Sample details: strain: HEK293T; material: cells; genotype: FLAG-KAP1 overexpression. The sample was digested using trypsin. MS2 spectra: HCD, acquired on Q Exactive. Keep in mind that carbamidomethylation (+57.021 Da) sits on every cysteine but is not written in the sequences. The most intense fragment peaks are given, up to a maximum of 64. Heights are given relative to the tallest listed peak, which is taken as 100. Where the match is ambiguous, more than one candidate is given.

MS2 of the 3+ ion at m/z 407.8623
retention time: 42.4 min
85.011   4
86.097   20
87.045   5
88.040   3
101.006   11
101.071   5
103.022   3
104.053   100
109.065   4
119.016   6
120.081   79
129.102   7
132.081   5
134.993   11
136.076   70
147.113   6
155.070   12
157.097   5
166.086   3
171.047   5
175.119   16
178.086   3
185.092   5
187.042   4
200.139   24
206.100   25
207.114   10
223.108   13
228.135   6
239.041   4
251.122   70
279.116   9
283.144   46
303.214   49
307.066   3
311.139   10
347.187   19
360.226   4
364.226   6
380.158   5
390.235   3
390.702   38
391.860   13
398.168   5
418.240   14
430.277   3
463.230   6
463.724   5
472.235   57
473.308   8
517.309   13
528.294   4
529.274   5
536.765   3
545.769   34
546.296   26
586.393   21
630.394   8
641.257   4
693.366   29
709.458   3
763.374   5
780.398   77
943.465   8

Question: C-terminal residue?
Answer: R = arginine.

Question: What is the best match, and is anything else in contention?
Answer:
- MFYSFQDKR, confident

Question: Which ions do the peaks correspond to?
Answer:
- D immonium, 88.040
- Q immonium, 101.071
- M immonium, 104.053
- F immonium, 120.081
- Y immonium, 136.076
- y1, 175.119
- a2, 251.122
- b2, 279.116
- int. FY-CO, 283.144
- y2, 303.214
- int. FY, 311.139
- y5^2, 347.187
- int. FYS-H2O, 380.158
- y6^2, 390.702
- int. FYS, 398.168
- y3, 418.240
- y7-H2O^2, 463.230
- y7-NH3^2, 463.724
- y7^2, 472.235
- y4-NH3, 529.274
- y8-H2O^2, 536.765
- y8^2, 545.769
- y4, 546.296
- y5, 693.366
- y6-NH3, 763.374
- y6, 780.398
- y7, 943.465

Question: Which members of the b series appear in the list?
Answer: b2.